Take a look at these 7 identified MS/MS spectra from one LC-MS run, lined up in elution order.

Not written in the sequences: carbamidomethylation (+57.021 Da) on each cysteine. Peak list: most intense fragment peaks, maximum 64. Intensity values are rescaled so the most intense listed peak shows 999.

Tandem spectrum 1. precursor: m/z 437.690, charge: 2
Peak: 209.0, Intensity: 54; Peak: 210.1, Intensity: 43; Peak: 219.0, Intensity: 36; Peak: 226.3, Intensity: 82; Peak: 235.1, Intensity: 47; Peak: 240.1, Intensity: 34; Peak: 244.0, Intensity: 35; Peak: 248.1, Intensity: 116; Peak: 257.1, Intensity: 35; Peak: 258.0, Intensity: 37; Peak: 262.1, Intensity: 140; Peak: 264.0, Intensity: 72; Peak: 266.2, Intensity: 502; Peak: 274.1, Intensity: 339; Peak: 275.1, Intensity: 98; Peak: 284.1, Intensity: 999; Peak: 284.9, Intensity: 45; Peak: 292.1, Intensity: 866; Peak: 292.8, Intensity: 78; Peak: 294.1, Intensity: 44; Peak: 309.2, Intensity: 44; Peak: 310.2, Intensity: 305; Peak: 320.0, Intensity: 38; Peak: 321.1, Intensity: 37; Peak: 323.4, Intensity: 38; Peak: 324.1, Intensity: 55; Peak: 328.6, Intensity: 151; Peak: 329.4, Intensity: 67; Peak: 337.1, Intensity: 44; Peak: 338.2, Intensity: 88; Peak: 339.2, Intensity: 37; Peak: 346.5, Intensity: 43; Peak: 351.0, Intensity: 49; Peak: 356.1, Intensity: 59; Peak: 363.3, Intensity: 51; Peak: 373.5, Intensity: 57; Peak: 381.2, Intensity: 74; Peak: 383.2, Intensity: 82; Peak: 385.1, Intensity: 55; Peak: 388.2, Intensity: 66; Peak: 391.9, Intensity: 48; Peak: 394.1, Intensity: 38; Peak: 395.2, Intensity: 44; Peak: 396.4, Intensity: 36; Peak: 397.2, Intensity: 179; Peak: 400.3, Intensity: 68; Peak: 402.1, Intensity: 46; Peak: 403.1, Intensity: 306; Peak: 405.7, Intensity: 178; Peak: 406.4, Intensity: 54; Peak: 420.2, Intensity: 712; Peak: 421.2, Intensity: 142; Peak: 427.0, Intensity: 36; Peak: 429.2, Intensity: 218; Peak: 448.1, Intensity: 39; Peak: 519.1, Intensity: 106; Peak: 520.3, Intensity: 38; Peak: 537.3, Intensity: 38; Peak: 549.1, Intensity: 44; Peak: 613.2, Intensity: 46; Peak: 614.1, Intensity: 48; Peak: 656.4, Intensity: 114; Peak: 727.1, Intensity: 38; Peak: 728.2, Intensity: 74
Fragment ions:
ion	m/z
y2	262.1
y4	448.1
y5	519.1
y6	656.4
y6^2+	328.6
b2	219.0
b3	356.1
b6	613.2
b7	728.2
b3-H2O	338.2
y5 M+1	520.3
Top hit: M(ox)AHAGEDK
Estimated probability: 0.90
Close rivals: none
Theoretical neutral mass: 873.3651 Da
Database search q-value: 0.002
Protein: Bifunctional homocysteine S-methyltransferase/5,10-methylenetetrahydrofolate reductase (yitJ, O06745)

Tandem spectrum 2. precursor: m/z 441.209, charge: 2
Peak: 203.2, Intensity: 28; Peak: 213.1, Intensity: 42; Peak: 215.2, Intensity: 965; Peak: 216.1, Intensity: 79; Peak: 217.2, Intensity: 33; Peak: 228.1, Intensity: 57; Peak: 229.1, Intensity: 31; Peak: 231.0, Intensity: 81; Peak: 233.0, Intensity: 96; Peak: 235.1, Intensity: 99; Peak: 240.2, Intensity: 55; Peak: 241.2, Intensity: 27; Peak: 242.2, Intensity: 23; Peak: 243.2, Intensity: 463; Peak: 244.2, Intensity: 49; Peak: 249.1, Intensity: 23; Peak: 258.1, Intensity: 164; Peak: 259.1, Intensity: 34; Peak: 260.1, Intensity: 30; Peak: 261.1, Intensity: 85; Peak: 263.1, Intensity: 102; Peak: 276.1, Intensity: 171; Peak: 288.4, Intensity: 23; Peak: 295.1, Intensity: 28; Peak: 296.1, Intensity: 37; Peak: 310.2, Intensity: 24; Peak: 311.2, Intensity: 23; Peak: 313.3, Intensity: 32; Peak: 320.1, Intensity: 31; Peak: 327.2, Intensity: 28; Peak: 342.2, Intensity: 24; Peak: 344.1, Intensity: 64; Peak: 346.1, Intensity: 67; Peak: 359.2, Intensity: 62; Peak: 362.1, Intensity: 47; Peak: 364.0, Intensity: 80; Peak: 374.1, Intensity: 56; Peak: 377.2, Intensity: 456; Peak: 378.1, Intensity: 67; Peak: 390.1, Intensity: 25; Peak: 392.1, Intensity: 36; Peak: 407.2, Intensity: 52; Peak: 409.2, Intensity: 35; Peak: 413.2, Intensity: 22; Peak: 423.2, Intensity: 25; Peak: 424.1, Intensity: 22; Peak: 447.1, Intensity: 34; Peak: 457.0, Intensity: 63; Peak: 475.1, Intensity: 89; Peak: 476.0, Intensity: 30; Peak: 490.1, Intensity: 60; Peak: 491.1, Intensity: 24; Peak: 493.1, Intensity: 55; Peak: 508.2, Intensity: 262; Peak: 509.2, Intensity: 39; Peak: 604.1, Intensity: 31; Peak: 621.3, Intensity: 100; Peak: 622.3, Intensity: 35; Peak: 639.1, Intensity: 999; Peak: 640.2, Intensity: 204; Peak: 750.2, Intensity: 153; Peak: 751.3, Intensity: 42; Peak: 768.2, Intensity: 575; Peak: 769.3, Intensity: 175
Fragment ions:
ion	m/z
y2	276.1
y3	377.2
y4	508.2
y5	639.1
y6	768.2
b2	243.2
b3	374.1
y2-H2O	258.1
y3-H2O	359.2
y5-H2O	621.3
y6-H2O	750.2
a2	215.2
a3	346.1
y3 M+1	378.1
y4 M+1	509.2
y5 M+1	640.2
y6 M+1	769.3
Top hit: LEMMTEK
Estimated probability: 0.99
Close rivals: none
Theoretical neutral mass: 880.4034 Da
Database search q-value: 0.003
Protein: Uncharacterized protein (zpaI, S5DTL1)

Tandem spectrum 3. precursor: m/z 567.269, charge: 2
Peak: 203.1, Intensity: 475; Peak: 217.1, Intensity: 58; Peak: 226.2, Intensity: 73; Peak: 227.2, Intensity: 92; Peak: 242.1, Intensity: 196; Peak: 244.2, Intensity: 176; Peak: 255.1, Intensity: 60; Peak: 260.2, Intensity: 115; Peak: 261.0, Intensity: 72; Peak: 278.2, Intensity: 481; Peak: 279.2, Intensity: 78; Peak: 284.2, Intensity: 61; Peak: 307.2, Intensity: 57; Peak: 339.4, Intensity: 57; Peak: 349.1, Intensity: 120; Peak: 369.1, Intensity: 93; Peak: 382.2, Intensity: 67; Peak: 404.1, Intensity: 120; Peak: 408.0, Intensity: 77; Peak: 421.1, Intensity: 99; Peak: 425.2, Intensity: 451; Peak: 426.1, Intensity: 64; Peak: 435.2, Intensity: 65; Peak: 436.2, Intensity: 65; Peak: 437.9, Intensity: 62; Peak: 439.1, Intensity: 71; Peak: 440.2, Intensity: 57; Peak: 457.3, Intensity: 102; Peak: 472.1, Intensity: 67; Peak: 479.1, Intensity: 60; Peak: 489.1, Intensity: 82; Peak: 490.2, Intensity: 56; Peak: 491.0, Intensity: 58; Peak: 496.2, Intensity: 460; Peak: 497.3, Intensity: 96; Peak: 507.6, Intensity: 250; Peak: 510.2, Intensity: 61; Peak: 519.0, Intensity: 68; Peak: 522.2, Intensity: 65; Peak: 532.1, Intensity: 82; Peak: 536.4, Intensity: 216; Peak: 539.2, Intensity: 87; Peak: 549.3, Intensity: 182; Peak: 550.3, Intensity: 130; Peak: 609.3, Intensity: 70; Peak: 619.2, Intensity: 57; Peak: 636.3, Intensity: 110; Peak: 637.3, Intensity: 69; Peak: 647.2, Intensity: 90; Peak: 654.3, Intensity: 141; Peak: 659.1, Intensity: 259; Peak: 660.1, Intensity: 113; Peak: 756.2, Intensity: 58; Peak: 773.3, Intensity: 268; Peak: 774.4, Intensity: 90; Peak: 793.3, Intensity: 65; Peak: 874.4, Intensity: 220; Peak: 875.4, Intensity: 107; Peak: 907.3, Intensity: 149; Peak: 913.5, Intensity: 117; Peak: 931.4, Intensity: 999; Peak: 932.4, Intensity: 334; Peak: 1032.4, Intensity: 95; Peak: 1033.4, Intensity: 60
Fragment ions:
ion	m/z
y2	278.2
y3	425.2
y4	496.2
y5	659.1
y6	773.3
y7	874.4
y7^2+	437.9
y8	931.4
y9	1032.4
b2	203.1
b3	260.2
y4-NH3	479.1
y6-NH3	756.2
b3-H2O	242.1
y3 M+1	426.1
y4 M+1	497.3
y5 M+1	660.1
y6 M+1	774.4
y7 M+1	875.4
y8 M+1	932.4
y9 M+1	1033.4
Top hit: TTGTNYAFMK
Estimated probability: 0.99
Close rivals: none
Theoretical neutral mass: 1132.5223 Da
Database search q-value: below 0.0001
Protein: tRNA nuclease WapA (wapA, Q07833)

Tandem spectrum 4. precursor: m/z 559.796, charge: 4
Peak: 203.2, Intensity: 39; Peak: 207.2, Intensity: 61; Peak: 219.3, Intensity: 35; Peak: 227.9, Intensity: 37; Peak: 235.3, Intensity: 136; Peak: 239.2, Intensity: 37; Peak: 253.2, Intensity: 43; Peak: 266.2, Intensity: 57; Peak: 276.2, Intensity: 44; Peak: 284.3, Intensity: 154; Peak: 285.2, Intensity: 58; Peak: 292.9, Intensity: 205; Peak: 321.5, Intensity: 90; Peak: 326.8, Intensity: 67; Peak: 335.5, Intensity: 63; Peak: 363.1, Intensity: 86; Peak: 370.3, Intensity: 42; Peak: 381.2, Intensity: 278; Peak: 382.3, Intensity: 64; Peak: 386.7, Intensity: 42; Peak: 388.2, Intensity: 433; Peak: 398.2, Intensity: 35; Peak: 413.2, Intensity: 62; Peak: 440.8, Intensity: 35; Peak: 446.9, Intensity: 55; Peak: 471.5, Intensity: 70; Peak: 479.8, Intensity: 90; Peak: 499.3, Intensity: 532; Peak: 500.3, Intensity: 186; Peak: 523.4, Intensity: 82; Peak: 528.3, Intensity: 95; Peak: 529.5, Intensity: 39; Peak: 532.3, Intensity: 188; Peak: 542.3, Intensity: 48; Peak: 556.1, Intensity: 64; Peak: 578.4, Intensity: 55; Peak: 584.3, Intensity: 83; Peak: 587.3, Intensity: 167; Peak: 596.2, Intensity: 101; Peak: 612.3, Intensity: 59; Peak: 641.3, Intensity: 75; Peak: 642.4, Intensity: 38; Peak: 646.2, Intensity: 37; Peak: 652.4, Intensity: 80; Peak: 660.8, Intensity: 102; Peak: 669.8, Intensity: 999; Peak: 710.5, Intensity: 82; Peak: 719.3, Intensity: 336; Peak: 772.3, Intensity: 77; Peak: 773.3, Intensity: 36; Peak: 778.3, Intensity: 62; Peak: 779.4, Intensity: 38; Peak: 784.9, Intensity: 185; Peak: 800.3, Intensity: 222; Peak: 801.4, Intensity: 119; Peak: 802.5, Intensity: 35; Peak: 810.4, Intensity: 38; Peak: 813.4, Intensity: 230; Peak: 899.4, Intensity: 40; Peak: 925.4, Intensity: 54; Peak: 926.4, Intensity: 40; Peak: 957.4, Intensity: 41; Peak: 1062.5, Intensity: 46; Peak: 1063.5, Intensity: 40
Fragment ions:
ion	m/z
y2	284.3
y3	381.2
y4	528.3
y5^2+	321.5
y6	778.3
y8	1062.5
y9^2+	596.2
y10^2+	669.8
y11^2+	719.3
y11^3+	479.8
y12^2+	784.9
y13^2+	813.4
b4	499.3
b5	612.3
b7	800.3
y2-H2O	266.2
y3-H2O	363.1
b2-NH3	239.2
b6-NH3	652.4
y3 M+1	382.3
b4 M+1	500.3
y6 M+1	779.4
b7 M+1	801.4
Top hit: VRENIGMVFQHFHLFPHK
Estimated probability: 0.99
Close rivals: none
Theoretical neutral mass: 2235.1524 Da
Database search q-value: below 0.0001
Protein: Arginine transport ATP-binding protein ArtM (artM, P54537)

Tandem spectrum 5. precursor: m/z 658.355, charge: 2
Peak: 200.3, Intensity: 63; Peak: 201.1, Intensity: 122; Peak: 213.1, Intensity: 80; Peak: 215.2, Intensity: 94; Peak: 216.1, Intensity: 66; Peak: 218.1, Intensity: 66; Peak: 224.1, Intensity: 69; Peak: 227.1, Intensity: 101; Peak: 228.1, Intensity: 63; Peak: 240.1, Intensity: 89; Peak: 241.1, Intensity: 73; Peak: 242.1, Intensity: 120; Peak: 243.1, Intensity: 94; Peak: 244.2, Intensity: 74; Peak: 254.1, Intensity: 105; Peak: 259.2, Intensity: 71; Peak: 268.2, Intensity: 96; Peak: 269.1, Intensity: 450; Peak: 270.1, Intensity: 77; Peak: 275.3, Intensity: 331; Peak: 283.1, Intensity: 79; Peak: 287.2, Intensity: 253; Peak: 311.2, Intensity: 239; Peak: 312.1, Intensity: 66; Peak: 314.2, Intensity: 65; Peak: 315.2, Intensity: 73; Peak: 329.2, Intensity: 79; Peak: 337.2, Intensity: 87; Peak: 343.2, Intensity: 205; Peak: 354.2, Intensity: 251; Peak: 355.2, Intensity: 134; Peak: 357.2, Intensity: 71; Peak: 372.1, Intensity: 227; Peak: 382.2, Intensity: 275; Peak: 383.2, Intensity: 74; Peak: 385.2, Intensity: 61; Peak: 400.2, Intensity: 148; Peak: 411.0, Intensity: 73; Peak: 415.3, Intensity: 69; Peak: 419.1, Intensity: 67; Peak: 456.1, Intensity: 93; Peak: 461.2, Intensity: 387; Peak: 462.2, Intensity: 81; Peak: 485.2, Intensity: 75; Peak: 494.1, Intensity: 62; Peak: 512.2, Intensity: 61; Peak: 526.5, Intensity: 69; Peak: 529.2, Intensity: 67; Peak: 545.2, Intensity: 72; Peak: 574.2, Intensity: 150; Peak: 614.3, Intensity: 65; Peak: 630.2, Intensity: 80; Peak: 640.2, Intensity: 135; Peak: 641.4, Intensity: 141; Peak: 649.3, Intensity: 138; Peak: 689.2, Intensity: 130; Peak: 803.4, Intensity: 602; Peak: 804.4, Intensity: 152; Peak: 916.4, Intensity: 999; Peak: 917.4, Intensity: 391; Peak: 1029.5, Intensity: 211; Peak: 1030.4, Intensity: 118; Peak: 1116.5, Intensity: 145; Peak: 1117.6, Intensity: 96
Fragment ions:
ion	m/z
y2	218.1
y3	275.3
y4	461.2
y5	574.2
y6	689.2
y7	803.4
y8	916.4
y9	1029.5
y10	1116.5
b4	287.2
b5	400.2
y2-NH3	201.1
b4-H2O	269.1
b5-H2O	382.2
a4	259.2
a5	372.1
a6	485.2
parent-H2O^2+	649.3
b5-H2O M+1	383.2
y4 M+1	462.2
y7 M+1	804.4
y8 M+1	917.4
y9 M+1	1030.4
y10 M+1	1117.6
Top hit: AGASIINDIWGAK
Estimated probability: 0.99
Close rivals: none
Theoretical neutral mass: 1314.6932 Da
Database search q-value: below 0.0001
Protein: Dihydropteroate synthase (sul, P28822)

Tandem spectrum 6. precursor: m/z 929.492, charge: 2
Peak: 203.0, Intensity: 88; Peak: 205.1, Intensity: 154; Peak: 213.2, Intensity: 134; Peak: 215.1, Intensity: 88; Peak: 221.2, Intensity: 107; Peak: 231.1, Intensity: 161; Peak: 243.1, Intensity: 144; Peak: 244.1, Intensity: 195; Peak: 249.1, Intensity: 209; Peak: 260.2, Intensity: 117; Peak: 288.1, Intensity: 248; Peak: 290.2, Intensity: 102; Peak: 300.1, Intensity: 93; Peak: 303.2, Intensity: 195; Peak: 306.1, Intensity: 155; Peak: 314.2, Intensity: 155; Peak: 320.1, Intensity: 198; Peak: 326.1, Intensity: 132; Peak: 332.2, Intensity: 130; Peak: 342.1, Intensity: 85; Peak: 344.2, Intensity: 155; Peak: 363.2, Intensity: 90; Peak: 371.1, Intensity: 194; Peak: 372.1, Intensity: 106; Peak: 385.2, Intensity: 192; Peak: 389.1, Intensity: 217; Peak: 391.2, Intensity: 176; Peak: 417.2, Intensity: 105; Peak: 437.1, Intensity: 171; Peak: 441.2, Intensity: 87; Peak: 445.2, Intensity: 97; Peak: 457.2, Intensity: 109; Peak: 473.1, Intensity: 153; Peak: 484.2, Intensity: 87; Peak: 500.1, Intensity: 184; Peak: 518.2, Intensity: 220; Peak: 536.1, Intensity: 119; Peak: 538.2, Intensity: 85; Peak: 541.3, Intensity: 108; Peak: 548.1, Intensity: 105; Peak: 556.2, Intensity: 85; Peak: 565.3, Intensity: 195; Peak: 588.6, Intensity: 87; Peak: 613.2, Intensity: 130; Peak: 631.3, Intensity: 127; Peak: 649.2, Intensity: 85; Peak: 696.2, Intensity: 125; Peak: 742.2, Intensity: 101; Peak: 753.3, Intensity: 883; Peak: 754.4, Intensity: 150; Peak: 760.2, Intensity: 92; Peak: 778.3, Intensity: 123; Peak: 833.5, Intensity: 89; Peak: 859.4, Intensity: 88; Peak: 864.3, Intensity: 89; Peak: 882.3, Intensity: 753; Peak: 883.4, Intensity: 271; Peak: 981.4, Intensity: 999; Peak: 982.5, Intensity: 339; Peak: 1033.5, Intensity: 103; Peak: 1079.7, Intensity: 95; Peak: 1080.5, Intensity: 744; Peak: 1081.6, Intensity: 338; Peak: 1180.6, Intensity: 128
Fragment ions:
ion	m/z
y2	288.1
y3	385.2
y4	484.2
y5	541.3
y9	1033.5
b3	244.1
b4	391.2
a4	363.2
Top hit: TAAFIASYYESLGVPIR
Estimated probability: 0.90
Close rivals: none
Theoretical neutral mass: 1856.9672 Da
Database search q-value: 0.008
Protein: Putative amidohydrolase YhaA (yhaA, O07598)

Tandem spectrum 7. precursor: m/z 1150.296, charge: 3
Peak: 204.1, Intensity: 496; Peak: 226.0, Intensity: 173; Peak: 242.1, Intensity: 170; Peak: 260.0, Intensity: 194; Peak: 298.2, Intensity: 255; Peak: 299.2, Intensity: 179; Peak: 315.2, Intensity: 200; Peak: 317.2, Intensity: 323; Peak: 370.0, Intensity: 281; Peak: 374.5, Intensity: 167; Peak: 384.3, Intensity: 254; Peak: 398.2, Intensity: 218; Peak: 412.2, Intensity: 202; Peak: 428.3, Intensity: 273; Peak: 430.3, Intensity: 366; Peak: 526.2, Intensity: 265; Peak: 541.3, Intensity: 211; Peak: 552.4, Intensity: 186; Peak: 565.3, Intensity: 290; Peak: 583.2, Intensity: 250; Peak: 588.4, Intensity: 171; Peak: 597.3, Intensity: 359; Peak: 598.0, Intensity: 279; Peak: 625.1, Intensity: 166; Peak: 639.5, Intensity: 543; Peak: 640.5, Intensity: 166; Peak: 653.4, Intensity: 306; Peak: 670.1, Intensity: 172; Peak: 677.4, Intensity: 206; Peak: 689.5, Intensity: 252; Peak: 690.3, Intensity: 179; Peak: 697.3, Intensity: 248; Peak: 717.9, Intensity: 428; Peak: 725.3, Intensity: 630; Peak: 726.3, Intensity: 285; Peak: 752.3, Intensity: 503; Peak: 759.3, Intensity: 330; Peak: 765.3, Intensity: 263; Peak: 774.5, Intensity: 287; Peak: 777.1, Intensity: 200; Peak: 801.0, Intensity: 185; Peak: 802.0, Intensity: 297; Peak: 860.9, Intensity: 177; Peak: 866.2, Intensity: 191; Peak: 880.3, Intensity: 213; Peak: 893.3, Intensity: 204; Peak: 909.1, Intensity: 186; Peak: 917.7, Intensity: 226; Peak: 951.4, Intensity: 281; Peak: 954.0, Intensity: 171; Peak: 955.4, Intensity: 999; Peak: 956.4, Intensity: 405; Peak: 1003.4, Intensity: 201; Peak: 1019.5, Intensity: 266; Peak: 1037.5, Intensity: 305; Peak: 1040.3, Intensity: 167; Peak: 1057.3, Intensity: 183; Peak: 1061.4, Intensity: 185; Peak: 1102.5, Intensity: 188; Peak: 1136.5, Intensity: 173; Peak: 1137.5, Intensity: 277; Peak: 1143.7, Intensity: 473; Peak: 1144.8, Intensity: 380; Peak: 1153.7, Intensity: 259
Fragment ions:
ion	m/z
y2	204.1
y3	317.2
y4	430.3
y9	955.4
y11	1143.7
y13^2+	677.4
y18^2+	951.4
b4	428.3
b7	725.3
b11	1037.5
b12	1136.5
b13^2+	597.3
b15^2+	689.5
b16^2+	717.9
b17^2+	774.5
b20^2+	917.7
b24^2+	1153.7
y5-NH3	541.3
b11-H2O	1019.5
b7 M+1	726.3
y9 M+1	956.4
y11 M+1	1144.8
Top hit: SSPRPSIPAGSVGIAGLQTGVYPISTPGGWQLIGK
Estimated probability: 0.99
Close rivals: none
Theoretical neutral mass: 3447.8514 Da
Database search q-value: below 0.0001
Protein: 5-oxoprolinase subunit B (pxpB, P60495)

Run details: This one is from Bacillus subtilis subsp. subtilis NCIB 3610 = ATCC 6051 = DSM 10. Conditions of this sample: strain: NCIB 3610; material: pellicle biofilm cells; time: 32 h. Proteolytic enzyme: trypsin. Note that fragmentation was by HCD. Fragments were measured at unit resolution, so match them within 0.5 m/z.